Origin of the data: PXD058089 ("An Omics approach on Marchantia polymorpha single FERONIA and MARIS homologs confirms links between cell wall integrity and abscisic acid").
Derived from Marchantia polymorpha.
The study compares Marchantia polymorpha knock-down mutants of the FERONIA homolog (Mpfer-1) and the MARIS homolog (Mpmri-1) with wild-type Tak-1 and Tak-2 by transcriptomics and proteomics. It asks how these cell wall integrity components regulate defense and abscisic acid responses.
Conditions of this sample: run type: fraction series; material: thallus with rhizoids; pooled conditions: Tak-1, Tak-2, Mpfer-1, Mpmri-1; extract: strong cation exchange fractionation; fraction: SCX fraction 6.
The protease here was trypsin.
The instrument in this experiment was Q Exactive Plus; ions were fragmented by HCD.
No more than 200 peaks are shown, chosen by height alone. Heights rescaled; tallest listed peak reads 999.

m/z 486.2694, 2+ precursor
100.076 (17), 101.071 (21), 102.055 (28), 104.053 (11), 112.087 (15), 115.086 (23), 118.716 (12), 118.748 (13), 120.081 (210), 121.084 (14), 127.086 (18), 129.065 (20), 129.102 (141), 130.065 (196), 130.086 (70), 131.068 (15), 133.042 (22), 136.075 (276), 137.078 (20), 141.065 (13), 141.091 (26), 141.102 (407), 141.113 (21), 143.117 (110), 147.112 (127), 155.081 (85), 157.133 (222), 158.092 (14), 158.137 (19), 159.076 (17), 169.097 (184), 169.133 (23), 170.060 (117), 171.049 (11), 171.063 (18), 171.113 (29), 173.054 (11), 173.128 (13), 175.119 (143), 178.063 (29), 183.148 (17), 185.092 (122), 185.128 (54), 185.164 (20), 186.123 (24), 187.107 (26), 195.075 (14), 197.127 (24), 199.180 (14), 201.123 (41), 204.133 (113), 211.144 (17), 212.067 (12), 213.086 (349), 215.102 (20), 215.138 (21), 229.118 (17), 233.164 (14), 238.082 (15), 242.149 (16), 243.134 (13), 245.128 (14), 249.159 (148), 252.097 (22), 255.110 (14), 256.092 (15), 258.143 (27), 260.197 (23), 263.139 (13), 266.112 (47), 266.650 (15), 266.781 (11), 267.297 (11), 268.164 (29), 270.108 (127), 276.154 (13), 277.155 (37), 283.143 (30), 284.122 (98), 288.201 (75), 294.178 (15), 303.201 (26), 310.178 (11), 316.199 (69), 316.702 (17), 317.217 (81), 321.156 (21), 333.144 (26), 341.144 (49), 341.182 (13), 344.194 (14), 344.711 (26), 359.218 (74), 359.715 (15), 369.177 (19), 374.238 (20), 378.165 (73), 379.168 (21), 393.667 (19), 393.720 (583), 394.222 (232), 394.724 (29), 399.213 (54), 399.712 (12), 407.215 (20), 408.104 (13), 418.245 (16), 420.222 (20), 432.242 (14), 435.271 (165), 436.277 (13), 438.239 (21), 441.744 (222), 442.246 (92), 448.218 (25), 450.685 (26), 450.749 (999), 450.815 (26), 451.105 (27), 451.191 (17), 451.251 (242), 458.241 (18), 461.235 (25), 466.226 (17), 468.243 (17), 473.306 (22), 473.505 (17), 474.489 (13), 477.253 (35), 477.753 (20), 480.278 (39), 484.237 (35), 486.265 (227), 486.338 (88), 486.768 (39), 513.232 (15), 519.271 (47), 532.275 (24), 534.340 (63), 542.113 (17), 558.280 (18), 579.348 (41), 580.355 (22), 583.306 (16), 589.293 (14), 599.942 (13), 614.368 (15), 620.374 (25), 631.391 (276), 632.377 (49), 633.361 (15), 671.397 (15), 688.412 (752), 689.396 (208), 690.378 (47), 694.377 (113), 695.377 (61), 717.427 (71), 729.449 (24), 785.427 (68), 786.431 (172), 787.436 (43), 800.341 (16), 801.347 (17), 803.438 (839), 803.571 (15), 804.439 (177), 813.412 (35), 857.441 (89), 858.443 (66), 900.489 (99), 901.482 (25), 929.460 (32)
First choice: APDGPVFLR (99%)
PTMs: none | Formula: C45H70N12O12 | Theoretical neutral mass: 970.5236 Da | Mass error: +0.6 ppm | Intensity explained: 51% | Backbone bonds with an ion: 8 of 8 | Species: Marchantia polymorpha | Residues the ladder does not order: none
Annotated peaks: 450.749 = y8^2, 803.438 = y7, 688.412 = y6, 141.102 = a2, 213.086 = PD internal, 631.391 = y5, 486.265 = prec^2, 441.744 = y8-18^2, 120.081 = Imm-F, 169.097 = b2, 804.439 = y7 isotope, 435.271 = y3, 175.119 = y1, 270.108 = PDG internal, 185.092 = PD-28 internal, 900.489 = y8, 284.122 = b3, 442.246 = y8-18^2 isotope, 155.081 = GP internal, 288.201 = y2, 316.199 = y5^2, 785.427 = y7-18, 534.340 = y4, 341.144 = b4, 266.112 = b3-18, 486.768 = prec^2 isotope, 344.711 = y6^2, 197.127 = PV internal, 169.133 = PV-28 internal, 369.177 = DGPV internal, 127.086 = GP-28 internal, 316.702 = y5^2 isotope, 466.226 = PDGPV internal, 418.245 = y3-17, 614.368 = y5-17, 112.087 = Imm-R-17, 121.084 = Imm-F isotope, 344.194 = PVF internal, 158.092 = y1-17, 436.277 = y3 isotope, 173.054 = DG internal